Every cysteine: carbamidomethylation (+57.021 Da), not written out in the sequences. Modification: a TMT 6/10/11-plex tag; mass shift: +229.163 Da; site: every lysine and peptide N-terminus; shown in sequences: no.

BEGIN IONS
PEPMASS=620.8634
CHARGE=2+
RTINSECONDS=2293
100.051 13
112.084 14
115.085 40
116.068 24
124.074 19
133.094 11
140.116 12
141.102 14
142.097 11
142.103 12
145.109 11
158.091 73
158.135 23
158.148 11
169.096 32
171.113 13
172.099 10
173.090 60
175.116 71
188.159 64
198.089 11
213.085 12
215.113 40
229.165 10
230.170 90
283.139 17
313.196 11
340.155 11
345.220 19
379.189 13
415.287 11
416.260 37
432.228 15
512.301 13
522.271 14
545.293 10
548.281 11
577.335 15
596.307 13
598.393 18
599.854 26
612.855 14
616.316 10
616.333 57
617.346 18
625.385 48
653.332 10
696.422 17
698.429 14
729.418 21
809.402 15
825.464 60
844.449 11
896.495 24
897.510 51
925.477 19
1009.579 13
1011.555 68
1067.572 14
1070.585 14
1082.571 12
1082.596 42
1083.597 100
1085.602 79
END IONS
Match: PANLAEALGR [very high]
Calculated mass: 1239.7138 Da | Mass error: -1.3 ppm | Bond coverage: 7 of 9 | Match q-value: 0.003 | From protein: PRA1 family protein (HaLaN_20701, A0A699ZWM2) | Position in protein: 55-64 | Stretches of unproven order: P1-N3
Matched peaks:
tag ion 230.170
y1-NH3 158.091
y1 175.116
b6 825.464
y6 616.333
b4 625.385
y2-NH3 215.113
y4 416.260
b7 896.495
y7 729.418
y3 345.220
b5 696.422
b3 512.301
b8 1009.579
y5 545.293

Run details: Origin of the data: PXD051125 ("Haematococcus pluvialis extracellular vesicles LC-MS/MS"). Sample conditions: organism: Haematococcus pluvialis; material: extracellular vesicles from culture medium; treatment: high light (350 µmol/m2/s) and sodium acetate (45 mM) stress; extract: exosome protein extraction kit, tryptic peptides; method: TMT labelling, HPLC fractionation, LC-MS/MS. Proteolytic enzyme: trypsin.